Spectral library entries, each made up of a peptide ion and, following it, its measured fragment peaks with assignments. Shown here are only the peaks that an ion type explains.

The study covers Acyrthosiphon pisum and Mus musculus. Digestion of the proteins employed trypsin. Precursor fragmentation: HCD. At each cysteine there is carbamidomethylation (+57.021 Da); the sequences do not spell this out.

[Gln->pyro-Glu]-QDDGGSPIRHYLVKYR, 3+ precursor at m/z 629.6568
110.071 (61.7) (Imm-H)
112.087 (12.4) (Imm-R-NH3)
136.076 (77.7) (Imm-Y)
145.061 (10.6) (int(GS))
157.108 (8.4) (y1-H2O)
158.092 (9.2) (y1-NH3)
175.119 (50.7) (y1)
199.071 (13.5) (a2)
227.066 (27.4) (b2)
338.182 (13.4) (y2)
342.093 (22.7) (b3)
367.245 (12.0) (int(PIR))
399.115 (27.4) (b4)
456.136 (10.2) (b5)
466.277 (27.2) (y3)
523.736 (12.5) (b10++)
525.158 (8.2) (b6-H2O)
543.168 (8.5) (b6)
565.346 (55.1) (y4)
567.830 (16.1) (y8++)
664.386 (20.1) (y10-NH3++)
672.898 (79.2) (y10++)
673.400 (100.0) (y10++ iso1)
678.430 (57.6) (y5)
716.417 (20.0) (y11++)
716.916 (28.5) (y11++ iso1)
736.417 (9.1) (y12-NH3++)
744.925 (24.5) (y12++)
745.426 (39.9) (y12++ iso1)
773.436 (34.6) (y13++)
773.937 (47.3) (y13++ iso1)
841.493 (27.9) (y6)
909.406 (26.6) (b9)
978.552 (25.7) (y7)
1046.465 (23.1) (b10)
Conf.: 99%

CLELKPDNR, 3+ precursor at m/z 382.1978
112.087 (3.4) (Imm-R-NH3)
133.043 (29.3) (a1)
158.092 (4.4) (y1-NH3)
175.119 (18.7) (y1)
213.087 (4.3) (int(PD))
215.139 (18.0) (int(LE-CO))
242.186 (6.1) (int(LK))
243.134 (10.5) (int(LE))
246.127 (45.3) (a2)
251.124 (9.3) (y4++)
272.135 (9.6) (y2-NH3)
274.122 (9.6) (b2)
289.162 (69.4) (y2)
306.658 (2.8) (y5-NH3++)
315.172 (9.3) (y5++)
385.154 (4.4) (b3-H2O)
403.165 (10.7) (b3)
404.188 (13.2) (y3)
427.230 (9.3) (y7-H2O++)
484.215 (8.2) (y4-NH3)
501.241 (100.0) (y4)
629.336 (14.9) (y5)
742.419 (9.5) (y6)
Conf.: 99%

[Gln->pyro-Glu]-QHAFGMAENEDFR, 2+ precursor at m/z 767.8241
110.071 (16.5) (Imm-H)
112.087 (2.7) (Imm-R-NH3)
120.081 (8.4) (Imm-F)
158.092 (4.3) (y1-NH3)
175.119 (18.0) (y1)
221.103 (39.5) (a2)
249.098 (100.0) (b2)
276.134 (2.7) (int(AFG))
292.141 (9.5) (a3)
305.161 (4.1) (y2-NH3)
320.135 (61.2) (b3)
322.187 (55.5) (y2)
359.119 (2.1) (int(NED))
437.214 (4.5) (y3)
439.209 (14.1) (a4)
467.204 (10.8) (b4)
524.225 (29.8) (b5)
566.257 (2.5) (y4)
627.271 (2.7) (a6)
655.266 (4.0) (b6)
663.273 (2.9) (y5-NH3)
680.300 (12.4) (y5)
726.303 (2.0) (b7)
791.330 (2.2) (y6-H2O)
809.342 (10.8) (y6)
880.380 (27.7) (y7)
1011.420 (14.6) (y8)
1050.432 (2.4) (y9-H2O)
1051.416 (2.9) (y9-NH3)
1068.442 (57.6) (y9)
1198.486 (2.0) (y10-NH3)
1215.511 (39.6) (y10)
1286.547 (24.5) (y11)
Conf.: 99%

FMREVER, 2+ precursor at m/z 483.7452
112.087 (13.5) (Imm-R-NH3)
120.081 (100.0) (Imm-F)
157.108 (3.0) (y1-H2O)
158.092 (9.6) (y1-NH3)
175.119 (57.3) (y1)
251.121 (28.7) (a2)
279.116 (4.1) (b2)
287.135 (4.3) (y2-NH3)
304.162 (4.2) (y2)
336.177 (4.2) (y5-NH3++)
344.690 (4.5) (y5++)
401.697 (3.8) (y6-NH3++)
403.230 (12.3) (y3)
410.211 (6.8) (y6++)
418.191 (4.1) (b3-NH3)
435.218 (7.8) (b3)
474.739 (2.3) (precursor-H2O++)
475.232 (10.9) (precursor-NH3++)
514.262 (7.7) (y4-H2O)
515.243 (2.5) (y4-NH3)
532.272 (25.0) (y4)
536.265 (8.2) (a4)
547.233 (5.3) (b4-NH3)
564.260 (14.4) (b4)
635.333 (16.9) (a5)
663.328 (13.5) (b5)
671.347 (40.6) (y5-NH3)
764.375 (27.0) (a6)
792.370 (27.4) (b6)
802.387 (48.9) (y6-NH3)
Conf.: 99%

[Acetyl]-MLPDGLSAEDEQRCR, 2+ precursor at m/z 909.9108
112.087 (3.7) (Imm-R-NH3)
175.119 (16.3) (y1)
213.087 (6.3) (int(PD))
270.109 (15.6) (int(PDG))
287.143 (4.1) (b2)
335.150 (4.2) (y2)
383.194 (4.8) (int(LPDG))
532.237 (3.3) (y8++)
575.749 (5.7) (y9++)
602.282 (4.1) (y4-NH3)
619.310 (5.7) (y4)
632.291 (3.3) (y10++)
651.797 (3.7) (y11-H2O++)
652.291 (3.9) (y11-NH3++)
660.802 (100.0) (y11++)
731.326 (7.4) (y5-NH3)
748.352 (11.0) (y5)
758.328 (8.3) (y13-NH3++)
766.842 (29.4) (y13++)
823.383 (8.2) (y14++)
846.353 (6.1) (y6-NH3)
900.900 (7.1) (precursor-H2O++)
975.395 (6.5) (y7-NH3)
1046.433 (7.1) (y8-NH3)
1133.465 (17.4) (y9-NH3)
1150.494 (3.6) (y9)
1303.567 (8.3) (y11-NH3)
1418.599 (5.7) (y12-NH3)
1514.667 (3.7) (y13-H2O)
1515.650 (14.7) (y13-NH3)
1532.674 (6.0) (y13)
Conf.: 99%